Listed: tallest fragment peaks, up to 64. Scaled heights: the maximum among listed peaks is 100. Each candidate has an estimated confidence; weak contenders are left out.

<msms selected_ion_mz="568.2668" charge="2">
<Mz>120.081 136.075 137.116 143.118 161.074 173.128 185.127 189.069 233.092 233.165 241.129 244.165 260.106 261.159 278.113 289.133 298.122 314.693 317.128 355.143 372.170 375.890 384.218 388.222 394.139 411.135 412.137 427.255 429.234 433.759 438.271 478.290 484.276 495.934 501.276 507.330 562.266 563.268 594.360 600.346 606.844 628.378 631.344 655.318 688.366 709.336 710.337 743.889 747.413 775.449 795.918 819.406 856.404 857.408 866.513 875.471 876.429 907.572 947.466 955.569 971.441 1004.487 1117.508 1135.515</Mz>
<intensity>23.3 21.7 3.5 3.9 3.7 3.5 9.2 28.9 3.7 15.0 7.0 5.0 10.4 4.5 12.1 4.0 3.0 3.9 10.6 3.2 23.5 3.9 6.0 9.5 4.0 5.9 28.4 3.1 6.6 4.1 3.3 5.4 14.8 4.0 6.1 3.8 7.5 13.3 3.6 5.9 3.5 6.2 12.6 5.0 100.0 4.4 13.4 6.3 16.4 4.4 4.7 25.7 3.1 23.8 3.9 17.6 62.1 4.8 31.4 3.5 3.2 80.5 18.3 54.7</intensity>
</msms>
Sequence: MGAGMGFGLER[Label:13C(6)15N(4)]
Conf.: almost certain, 99%
Could also be: -
Modifications: a heavy SILAC label on R11 | Elemental formula: C41[13C]6H76N10[15N]4O14S2 | Calculated monoisotopic mass: 1134.5190 Da | Explained intensity: 49% | From protein: Heterogeneous nuclear ribonucleoprotein M (HNRNPM, P52272) | Protein positions: 486-496 | Organism: Homo sapiens | Precursor neutral mass: 1134.519 Da | Residues the ladder does not order: L9-E10
Identified fragments: 120.081 imm. F | 161.074 a2 | 185.127 y1 | 189.069 b2 | 260.106 b3 | 289.133 a4 | 317.128 b4 | 427.255 y3 | 484.276 y4 | 631.344 y5 | 688.366 y6 | 819.406 y7 | 876.429 y8 | 947.466 y9 | 1004.487 y10

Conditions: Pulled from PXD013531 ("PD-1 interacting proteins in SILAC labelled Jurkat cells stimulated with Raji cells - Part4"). The sample was obtained from Homo sapiens. The sample: strain: Jurkat T cells with heavy-labelled Raji B cells; material: PD-1-OST affinity-purified complexes from cell lysate; extract: Strep-Tactin affinity purification. Enzymatic digestion was performed using trypsin. Acquired on Orbitrap Fusion Lumos. Fragment peaks have been charge-reduced to 1+ wherever their charge could be determined.